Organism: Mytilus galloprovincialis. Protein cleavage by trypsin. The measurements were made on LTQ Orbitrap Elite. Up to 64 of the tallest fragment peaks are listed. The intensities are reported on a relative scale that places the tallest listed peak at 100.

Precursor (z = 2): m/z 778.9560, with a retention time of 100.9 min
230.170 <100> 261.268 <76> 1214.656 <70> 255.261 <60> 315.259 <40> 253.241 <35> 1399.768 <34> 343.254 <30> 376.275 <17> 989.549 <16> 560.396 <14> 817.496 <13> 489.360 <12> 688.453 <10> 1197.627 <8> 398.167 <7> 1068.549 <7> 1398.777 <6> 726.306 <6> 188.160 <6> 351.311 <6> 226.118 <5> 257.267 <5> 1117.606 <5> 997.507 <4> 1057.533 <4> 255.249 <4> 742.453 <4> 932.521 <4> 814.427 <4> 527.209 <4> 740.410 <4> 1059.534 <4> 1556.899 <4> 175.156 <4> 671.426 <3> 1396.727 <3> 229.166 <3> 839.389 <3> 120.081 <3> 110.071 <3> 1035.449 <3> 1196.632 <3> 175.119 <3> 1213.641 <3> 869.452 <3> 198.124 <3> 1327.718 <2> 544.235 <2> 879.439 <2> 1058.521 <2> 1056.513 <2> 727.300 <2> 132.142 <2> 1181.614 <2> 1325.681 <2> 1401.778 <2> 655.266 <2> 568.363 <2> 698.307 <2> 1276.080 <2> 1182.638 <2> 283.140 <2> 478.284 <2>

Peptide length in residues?
Residue count: 10.

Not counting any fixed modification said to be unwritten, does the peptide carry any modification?
Yes - a TMT 6/10/11-plex tag on the N-terminus and a TMT 6/10/11-plex tag on K10.

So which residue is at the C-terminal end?
Lysine, symbol K.

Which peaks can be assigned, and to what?
y1 +K(tmt) 376.275
y2 +L 489.360
y3 +A 560.396
y4 +Q 688.453
y5 +E 817.496
y6 +D 932.521
y7 +G 989.549
y8 +Q 1117.606
y9 +P 1214.656
b1 +(tmt)-I 343.254
b3 +PQ 568.363
b5 +GD 740.410
b6 +E 869.452
b7 +Q 997.507
b8 +A 1068.549
y4-NH3 671.426
y9-H2O 1196.632
y9-NH3 1197.627
a1 315.259
prec 1556.899
int PQG 283.140
int PQGD 398.167
int PQGDE 527.209
int PQGDEQ 655.266
cleaved tag 230.170

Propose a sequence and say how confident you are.
  (tmt)-IPQGDEQALK(tmt): almost certain

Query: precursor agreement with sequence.
Calc. m/z 778.9561, error -0.1 ppm.

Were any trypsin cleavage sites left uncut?
The peptide contains none.

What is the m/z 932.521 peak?
That peak, m/z 932.521, is y6: the last 6 residues (DEQALK), charge 1+.

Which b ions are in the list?
b1, b3, b5, b6, b7 and b8.